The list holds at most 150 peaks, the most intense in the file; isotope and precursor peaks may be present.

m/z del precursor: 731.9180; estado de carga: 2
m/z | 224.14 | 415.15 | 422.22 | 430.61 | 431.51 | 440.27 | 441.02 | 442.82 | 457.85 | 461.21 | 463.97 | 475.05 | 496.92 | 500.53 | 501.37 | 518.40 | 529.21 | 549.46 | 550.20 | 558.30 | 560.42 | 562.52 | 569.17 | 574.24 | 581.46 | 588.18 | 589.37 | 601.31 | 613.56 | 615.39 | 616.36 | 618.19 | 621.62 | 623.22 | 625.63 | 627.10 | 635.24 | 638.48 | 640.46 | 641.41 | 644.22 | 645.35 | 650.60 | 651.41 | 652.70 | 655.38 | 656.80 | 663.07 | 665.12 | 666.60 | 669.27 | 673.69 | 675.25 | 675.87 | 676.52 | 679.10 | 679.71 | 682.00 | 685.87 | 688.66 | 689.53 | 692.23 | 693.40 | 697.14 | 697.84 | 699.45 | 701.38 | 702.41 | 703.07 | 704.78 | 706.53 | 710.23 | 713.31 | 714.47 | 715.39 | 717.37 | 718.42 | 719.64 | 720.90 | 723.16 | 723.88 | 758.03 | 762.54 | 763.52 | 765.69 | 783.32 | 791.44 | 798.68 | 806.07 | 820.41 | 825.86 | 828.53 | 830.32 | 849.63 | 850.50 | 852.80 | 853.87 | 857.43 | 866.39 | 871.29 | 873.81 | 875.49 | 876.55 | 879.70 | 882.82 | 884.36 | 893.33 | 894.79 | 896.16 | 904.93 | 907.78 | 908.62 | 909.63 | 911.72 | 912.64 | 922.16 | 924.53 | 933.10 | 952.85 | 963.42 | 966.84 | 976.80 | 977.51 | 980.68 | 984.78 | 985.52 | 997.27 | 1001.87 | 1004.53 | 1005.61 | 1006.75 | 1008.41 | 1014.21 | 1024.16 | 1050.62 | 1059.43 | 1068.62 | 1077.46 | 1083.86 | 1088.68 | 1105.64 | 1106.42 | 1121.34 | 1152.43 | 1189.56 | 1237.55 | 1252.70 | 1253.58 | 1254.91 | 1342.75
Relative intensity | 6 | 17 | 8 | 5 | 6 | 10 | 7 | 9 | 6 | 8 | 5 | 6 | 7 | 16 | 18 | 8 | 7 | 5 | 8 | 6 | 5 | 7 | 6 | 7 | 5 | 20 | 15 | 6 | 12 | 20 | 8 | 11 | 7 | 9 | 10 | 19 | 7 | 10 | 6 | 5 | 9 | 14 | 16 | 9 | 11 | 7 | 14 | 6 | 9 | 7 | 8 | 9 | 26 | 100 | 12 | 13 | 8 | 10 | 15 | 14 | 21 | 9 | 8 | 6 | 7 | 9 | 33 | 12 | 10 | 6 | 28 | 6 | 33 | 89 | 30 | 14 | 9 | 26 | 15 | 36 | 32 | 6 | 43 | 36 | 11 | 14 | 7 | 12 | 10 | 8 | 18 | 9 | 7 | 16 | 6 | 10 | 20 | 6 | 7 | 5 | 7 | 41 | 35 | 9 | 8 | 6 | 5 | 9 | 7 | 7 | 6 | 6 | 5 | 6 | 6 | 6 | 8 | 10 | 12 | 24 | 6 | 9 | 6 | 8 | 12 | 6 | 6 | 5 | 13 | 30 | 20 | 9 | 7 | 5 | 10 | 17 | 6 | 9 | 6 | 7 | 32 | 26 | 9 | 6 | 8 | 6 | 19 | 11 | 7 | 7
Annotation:
  588.18 b5
  615.39 y5
  616.36 y5 isotope
  675.87 y11 2+
  701.38 b6
  702.41 b6 isotope
  723.16 prec-H2O 2+
  723.88 prec-NH3 2+
  762.54 y6
  857.43 y7-H2O
  875.49 y7
  963.42 b8
  1004.53 y8
  1088.68 y9-NH3
  1105.64 y9
  1189.56 b10
  1252.70 y10
  1253.58 y10 isotope
First choice: LPFTEIFDLLVR
Est. probability: 99%
Competing matches: n/a
PTMs: none; Elemental formula: C71H111N15O18; Mass error: -1.2 ppm; Explained intensity: 24%; Bond coverage: 9 of 11; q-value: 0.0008; Precursor neutral mass: 1461.821 Da; Stretches of unproven order: V11-R12

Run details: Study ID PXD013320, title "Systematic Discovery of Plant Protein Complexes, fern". The specimen is from Ceratopteris richardii. Sample details: run type: fraction series; material: frond extract; extract: native extract, size exclusion chromatography. The peptides come from proteins digested with trypsin. Measured on Orbitrap Fusion. The fragment scans are low resolution (about ±0.5 m/z).